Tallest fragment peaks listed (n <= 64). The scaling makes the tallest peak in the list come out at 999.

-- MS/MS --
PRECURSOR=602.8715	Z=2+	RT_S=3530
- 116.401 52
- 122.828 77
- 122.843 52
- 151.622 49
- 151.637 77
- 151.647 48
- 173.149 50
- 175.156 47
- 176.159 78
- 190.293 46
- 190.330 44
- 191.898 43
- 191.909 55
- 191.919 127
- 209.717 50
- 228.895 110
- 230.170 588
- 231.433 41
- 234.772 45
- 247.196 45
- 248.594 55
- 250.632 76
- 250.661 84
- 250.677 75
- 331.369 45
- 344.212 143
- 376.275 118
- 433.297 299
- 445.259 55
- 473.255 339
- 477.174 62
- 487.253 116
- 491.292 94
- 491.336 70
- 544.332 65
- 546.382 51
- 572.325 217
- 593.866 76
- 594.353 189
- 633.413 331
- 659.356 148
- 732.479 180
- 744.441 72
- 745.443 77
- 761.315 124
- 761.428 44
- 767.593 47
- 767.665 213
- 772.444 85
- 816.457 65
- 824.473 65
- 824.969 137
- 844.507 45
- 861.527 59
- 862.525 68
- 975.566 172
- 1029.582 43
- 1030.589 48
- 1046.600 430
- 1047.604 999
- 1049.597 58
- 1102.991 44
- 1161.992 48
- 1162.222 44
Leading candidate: (+229.16)-NEVSIGK(+229.16)
Certainty: confident
Elemental formula: C47[13C]8H95N11[15N]2O16; Precursor error: +4.6 ppm; Intensity explained: 40%; Cleavages seen: 6 of 6; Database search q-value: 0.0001; Organism: Lacticaseibacillus rhamnosus; Residues whose order the peaks leave open: none
Marked peaks: 230.170 = intact tag, 344.212 = b1, 376.275 = y1, 433.297 = y2, 445.259 = a2, 473.255 = b2, 544.332 = a3, 546.382 = y3, 572.325 = b3, 593.866 = p-H2O++, 594.353 = p-NH3++, 633.413 = y4, 659.356 = b4, 732.479 = y5, 744.441 = a5, 772.444 = b5, 844.507 = y6-NH3, 861.527 = y6

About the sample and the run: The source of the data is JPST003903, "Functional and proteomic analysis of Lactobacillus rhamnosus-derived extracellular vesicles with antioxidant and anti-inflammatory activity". Sample origin: Lacticaseibacillus rhamnosus. Conditions of this sample: strain: BS-Pro-8 (KCTC 15876BP); material: bacterial vesicles (extracellular vesicles and cell-derived vesicles, pooled); method: TMT 6-plex, nano-LC C18, Orbitrap Exploris 480; tmt channels: extracellular vesicles and cell-derived vesicles. Cleaved with trypsin. The technique used to fragment the peptides was HCD.